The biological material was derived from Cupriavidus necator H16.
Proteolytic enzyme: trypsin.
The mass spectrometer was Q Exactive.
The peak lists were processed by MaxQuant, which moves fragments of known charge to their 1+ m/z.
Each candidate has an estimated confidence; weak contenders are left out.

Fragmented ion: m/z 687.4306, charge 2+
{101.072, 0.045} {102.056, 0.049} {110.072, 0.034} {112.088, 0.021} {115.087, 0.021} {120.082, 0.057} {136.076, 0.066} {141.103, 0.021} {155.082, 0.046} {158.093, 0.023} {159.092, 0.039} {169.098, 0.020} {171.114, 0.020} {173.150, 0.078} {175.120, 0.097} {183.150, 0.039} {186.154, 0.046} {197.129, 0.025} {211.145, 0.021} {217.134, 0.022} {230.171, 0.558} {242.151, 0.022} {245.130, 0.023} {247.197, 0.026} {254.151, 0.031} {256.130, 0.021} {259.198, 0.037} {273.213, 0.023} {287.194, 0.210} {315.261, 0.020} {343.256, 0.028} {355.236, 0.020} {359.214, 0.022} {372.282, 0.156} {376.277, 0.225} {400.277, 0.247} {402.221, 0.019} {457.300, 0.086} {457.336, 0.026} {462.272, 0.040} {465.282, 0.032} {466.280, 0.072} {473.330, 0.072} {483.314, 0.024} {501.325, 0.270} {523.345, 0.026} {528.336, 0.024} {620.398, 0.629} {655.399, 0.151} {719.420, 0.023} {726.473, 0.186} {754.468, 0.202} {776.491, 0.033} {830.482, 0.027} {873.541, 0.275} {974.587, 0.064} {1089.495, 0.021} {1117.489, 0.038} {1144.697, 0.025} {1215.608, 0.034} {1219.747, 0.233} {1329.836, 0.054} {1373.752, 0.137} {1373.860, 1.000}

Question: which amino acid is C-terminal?
It is lysine (K).

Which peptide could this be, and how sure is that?
- (+229.16)-GITPGVPFK(+229.16) (confidence 99%)

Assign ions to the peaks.
imm F (120.082); PG internal (155.082); VP internal (197.129); PF-CO internal (217.134); cleaved tag (230.171); PF internal (245.130); PGV internal (254.151); TPG internal (256.130); a1 (259.198); b1 (287.194); a2 (372.282); y1 (376.277); b2 (400.277); a3 (473.330); b3-H2O (483.314); b3 (501.325); y2 (523.345); y3 (620.398); b5 (655.399); a6 (726.473); b6 (754.468); y5 (776.491); y6 (873.541); y7 (974.587); precursor (1373.860)

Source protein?
DUF1254 domain-containing protein (H16_B1582, Q0K0V5), residues 270 to 278.